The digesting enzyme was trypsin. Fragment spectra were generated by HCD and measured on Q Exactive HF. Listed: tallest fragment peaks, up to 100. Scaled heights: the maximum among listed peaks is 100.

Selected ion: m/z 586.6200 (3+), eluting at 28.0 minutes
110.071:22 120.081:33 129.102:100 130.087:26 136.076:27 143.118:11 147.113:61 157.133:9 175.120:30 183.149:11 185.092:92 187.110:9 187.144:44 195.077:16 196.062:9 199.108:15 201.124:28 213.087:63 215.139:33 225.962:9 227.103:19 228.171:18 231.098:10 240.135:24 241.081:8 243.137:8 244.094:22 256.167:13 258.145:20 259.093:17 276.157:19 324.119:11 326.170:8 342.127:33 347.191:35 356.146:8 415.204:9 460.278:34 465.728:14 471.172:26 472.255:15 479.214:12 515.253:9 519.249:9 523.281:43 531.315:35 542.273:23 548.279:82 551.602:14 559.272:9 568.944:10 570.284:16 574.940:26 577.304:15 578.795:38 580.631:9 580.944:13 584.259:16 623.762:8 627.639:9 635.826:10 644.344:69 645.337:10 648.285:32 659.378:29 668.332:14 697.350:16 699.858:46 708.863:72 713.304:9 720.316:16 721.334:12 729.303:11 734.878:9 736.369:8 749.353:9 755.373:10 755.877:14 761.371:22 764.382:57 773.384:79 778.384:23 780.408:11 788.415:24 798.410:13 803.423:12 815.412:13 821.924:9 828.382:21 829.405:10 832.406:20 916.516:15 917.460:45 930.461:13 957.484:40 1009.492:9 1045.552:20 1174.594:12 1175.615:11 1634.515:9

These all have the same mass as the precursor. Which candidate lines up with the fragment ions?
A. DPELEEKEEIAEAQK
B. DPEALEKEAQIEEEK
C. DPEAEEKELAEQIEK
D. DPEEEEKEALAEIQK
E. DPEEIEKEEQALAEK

E: DPEEIEKEEQALAEK.

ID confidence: 99%
Ions assigned:
- y1-H2O, 129.102
- y1-NH3, 130.087
- y1, 147.113
- a2, 185.092
- b2-H2O, 195.077
- internal PE-CO, 199.108
- b2, 213.087
- internal PE, 227.103
- internal EE-CO, 231.098
- internal EE-H2O, 241.081
- internal ALA, 256.167
- y2-H2O, 258.145
- internal EE, 259.093
- y2, 276.157
- b3-H2O, 324.119
- b3, 342.127
- y3, 347.191
- internal PEE, 356.146
- y4, 460.278
- b4, 471.172
- y9^2, 523.281
- y5, 531.315
- y14^3, 548.279
- y10-H2O^2, 578.795
- precursor-NH3^3, 580.944
- b5, 584.259
- y11-NH3^2, 635.826
- y11^2, 644.344
- y6, 659.378
- y12-H2O^2, 699.858
- y12^2, 708.863
- b6, 713.304
- y13-H2O^2, 764.382
- y13^2, 773.384
- y7, 788.415
- y14^2, 821.924
- y8, 917.460
- y9, 1045.552
- y10, 1174.594